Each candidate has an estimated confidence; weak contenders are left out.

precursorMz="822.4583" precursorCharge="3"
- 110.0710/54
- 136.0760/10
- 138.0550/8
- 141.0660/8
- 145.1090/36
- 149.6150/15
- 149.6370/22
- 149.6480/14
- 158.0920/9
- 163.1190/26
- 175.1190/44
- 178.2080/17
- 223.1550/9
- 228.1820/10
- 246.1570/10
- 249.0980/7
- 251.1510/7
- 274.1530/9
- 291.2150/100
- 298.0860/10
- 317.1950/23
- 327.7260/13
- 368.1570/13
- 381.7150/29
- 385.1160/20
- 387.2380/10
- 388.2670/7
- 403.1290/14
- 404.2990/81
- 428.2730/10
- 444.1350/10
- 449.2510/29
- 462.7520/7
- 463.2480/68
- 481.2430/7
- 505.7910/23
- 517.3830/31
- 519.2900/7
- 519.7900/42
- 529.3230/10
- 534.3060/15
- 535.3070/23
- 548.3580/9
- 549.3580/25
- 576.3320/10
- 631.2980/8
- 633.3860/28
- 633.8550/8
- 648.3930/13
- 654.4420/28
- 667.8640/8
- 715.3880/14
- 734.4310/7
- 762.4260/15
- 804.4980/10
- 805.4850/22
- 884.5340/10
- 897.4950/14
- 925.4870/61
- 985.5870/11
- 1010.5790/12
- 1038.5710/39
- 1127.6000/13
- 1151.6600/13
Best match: (itraq4)-TK(itraq4)DEYLINSQTTEHIIK(itraq4)
Chance of being right: 0.99
PTMs: an iTRAQ 4-plex tag on the N-terminus, an iTRAQ 4-plex tag on K2 and an iTRAQ 4-plex tag on K17
Precursor error: -0.3 ppm
Share of listed intensity explained: 61%
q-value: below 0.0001
Source protein: Isoleucine--tRNA ligase, mitochondrial (Iars2, Q8BIJ6)
Measured neutral mass: 2464.353 Da
Stretches of unproven order: K2-D3, N8-Q10, T12-E13
Annotation:
imm. H: 110.0710
imm. Y: 136.0760
whole tag: 145.1090
internal HI-28: 223.1550
b1: 246.1570
internal HI: 251.1510
y1: 291.2150
b3^2: 317.1950
y4^2: 327.7260
internal TEH: 368.1570
b4^2: 381.7150
y2: 404.2990
b5^2: 463.2480
internal TEHI: 481.2430
y3: 517.3830
b6^2: 519.7900
b7^2: 576.3320
b3: 633.3860
y4: 654.4420
b9-18^2: 667.8640
a4: 734.4310
b4: 762.4260
y6: 884.5340
a5: 897.4950
b5: 925.4870
y7: 985.5870
a6: 1010.5790
b6: 1038.5710
b7: 1151.6600

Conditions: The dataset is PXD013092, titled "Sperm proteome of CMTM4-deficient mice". Sampled organism(s): Mus musculus. Recorded for this sample: material: sperm; itraq mix: Cmtm4 knockout and wild type. Digested with trypsin. Tandem mass spectra were obtained on Q Exactive.